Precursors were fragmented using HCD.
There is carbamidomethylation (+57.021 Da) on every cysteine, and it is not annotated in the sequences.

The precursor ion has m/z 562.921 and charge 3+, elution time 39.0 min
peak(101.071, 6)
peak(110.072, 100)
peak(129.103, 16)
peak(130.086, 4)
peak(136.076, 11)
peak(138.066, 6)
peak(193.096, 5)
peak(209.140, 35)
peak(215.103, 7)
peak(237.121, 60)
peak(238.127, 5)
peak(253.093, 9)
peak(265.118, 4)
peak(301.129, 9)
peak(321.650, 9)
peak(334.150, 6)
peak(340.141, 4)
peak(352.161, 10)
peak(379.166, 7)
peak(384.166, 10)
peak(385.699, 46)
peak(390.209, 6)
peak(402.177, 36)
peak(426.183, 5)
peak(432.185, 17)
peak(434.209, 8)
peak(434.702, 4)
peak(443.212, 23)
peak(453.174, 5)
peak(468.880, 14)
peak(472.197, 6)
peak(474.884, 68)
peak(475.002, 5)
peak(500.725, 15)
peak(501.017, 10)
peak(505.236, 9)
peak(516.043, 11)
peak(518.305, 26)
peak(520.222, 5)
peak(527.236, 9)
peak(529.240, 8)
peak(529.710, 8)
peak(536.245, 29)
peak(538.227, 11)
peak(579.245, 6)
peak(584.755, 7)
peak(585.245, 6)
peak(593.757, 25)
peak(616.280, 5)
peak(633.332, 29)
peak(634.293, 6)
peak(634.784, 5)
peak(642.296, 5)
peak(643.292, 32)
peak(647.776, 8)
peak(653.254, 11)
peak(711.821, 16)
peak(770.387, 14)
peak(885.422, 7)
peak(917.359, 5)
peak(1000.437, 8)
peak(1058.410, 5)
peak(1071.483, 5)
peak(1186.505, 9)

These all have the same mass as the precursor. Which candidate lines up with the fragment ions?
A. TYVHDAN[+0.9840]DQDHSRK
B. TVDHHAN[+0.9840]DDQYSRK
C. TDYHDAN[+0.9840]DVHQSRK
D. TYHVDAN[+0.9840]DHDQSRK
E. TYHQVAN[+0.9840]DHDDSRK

Final answer: D, TYHVDAN[+0.9840]DHDQSRK. Series b and y, matched ions: 14 for A, 0 for B, 1 for C, 17 for D and 4 for E.

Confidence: 99%
Fragment assignments: 518.305: y4, 633.332: y5, 770.387: y6, 385.699: y6^2, 885.422: y7, 443.212: y7^2, 1000.437: y8, 500.725: y8^2, 1071.483: y9, 536.245: y9^2, 1186.505: y10, 593.757: y10^2, 643.292: y11^2, 711.821: y12^2, 474.884: y12^3, 529.240: y13^3, 265.118: b2, 402.177: b3, 917.359: b8, 129.103: y1-H2O, 130.086: y1-NH3, 434.209: y7-H2O^2, 434.702: y7-NH3^2, 527.236: y9-H2O^2, 584.755: y10-H2O^2, 585.245: y10-NH3^2, 634.293: y11-H2O^2, 634.784: y11-NH3^2, 384.166: b3-H2O, 237.121: a2, 215.103: int. VD, 253.093: int. DH, 301.129: int. YH, 352.161: int. HVD, 101.071: Q immonium, 110.072: H immonium, 136.076: Y immonium